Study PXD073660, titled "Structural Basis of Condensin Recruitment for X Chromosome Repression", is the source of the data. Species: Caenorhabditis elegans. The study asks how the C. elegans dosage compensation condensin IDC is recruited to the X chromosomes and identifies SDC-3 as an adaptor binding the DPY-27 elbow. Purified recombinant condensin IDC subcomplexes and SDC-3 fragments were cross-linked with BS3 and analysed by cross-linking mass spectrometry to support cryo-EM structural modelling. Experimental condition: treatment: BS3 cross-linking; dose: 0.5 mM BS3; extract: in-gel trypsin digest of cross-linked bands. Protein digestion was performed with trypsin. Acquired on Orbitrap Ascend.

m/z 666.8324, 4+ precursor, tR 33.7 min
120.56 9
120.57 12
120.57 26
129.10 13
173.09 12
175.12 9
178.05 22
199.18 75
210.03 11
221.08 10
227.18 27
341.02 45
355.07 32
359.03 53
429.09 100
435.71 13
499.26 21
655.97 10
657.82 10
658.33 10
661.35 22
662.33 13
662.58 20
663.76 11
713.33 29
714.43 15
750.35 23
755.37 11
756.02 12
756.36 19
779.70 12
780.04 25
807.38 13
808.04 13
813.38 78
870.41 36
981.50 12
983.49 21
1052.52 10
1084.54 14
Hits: unassigned